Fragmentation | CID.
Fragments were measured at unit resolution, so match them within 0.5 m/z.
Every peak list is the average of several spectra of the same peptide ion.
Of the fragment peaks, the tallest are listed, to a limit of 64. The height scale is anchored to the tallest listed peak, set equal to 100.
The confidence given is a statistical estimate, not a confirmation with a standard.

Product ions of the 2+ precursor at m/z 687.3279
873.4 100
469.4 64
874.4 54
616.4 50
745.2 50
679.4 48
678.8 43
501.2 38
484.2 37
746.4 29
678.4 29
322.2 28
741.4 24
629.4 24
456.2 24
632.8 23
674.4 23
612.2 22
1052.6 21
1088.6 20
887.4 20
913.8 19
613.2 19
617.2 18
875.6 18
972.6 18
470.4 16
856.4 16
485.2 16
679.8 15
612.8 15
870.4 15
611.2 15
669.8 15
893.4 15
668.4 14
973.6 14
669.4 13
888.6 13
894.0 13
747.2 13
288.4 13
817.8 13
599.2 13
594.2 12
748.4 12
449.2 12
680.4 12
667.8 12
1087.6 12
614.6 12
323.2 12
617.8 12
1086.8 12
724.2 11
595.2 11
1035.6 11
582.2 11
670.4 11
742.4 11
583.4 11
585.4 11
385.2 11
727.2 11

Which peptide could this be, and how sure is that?
TGENVQEFFFR
Posterior probability: 99%

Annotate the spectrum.
- 322.2: y2
- 385.2: b4-17
- 469.4: y3
- 470.4: y3 iso1
- 484.2: b5-17
- 485.2: b5-17 iso1
- 501.2: b5
- 616.4: y4
- 629.4: b6
- 678.8: p-18(2+)
- 741.4: b7-17
- 742.4: b7-17 iso1
- 745.2: y5
- 873.4: y6
- 874.4: y6 iso1
- 887.4: b8-18
- 888.6: b8-18 iso1
- 972.6: y7
- 973.6: y7 iso1
- 1052.6: b9